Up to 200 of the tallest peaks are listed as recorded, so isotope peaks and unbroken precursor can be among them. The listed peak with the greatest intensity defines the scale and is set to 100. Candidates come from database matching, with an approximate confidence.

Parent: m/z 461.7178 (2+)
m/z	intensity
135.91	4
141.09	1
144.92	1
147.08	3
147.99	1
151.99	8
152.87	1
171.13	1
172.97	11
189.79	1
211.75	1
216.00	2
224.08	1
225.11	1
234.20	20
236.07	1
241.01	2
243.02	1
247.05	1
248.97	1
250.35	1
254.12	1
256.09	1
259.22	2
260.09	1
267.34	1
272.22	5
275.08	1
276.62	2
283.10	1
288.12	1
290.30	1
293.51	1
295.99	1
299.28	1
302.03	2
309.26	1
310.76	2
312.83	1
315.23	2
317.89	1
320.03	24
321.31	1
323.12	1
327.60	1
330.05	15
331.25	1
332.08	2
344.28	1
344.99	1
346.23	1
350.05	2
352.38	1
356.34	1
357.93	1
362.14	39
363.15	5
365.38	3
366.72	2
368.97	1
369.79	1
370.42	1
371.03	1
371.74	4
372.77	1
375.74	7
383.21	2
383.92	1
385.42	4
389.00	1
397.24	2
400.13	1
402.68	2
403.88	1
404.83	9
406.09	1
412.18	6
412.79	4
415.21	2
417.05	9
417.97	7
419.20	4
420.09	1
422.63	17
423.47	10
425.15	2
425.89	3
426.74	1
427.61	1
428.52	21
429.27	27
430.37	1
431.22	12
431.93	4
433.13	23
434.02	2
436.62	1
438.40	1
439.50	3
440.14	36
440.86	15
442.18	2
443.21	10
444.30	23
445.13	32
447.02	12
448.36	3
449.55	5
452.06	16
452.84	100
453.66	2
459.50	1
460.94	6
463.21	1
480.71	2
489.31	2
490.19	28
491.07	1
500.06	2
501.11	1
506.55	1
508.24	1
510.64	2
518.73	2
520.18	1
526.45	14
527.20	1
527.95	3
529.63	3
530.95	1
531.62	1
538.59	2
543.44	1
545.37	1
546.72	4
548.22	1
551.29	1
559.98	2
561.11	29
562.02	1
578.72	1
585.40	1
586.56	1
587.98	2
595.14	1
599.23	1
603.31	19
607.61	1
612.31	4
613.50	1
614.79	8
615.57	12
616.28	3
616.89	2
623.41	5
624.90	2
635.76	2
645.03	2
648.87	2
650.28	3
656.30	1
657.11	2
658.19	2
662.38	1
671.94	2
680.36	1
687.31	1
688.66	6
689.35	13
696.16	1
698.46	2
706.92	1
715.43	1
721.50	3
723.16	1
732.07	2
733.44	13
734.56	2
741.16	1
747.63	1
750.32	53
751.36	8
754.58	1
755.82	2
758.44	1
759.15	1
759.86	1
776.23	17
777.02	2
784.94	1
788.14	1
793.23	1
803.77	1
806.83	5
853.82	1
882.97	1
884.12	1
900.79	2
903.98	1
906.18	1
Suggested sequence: [+43.0058]-EM[+15.9949]LQQSK
Match probability: 90%
Formula: C36H63N11O15S | Precursor error: -1.7 ppm | Share of listed intensity explained: 41% | Cleavages seen: 6 of 6 | Observed mass: 921.421 Da
Peak assignments: 452.84 prec-H2O++, 750.32 y_6, 362.14 y_3, 561.11 b_4, 490.19 y_4, 320.03 b_2, 433.13 b_3, 234.20 y_2, 603.31 y_5, 776.23 b_6, 689.35 b_5, 172.97 b_1, 751.36 y_6 M+1, 363.15 y_3 M+1, 147.08 y_1, 302.03 b_2-H2O, 434.02 b_3 M+1, 491.07 y_4 M+1, 562.02 b_4 M+1

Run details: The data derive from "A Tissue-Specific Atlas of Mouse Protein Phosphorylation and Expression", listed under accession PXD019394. The sample was prepared from Mus musculus. The sample: run type: fraction series; material: testis; extract: phosphopeptides, SCX-IMAC enrichment; fraction: 3. Proteolysis: trypsin. Peptides were fragmented with CID and the spectra were recorded on LTQ Orbitrap. The fragment scans are low resolution (about ±0.5 m/z).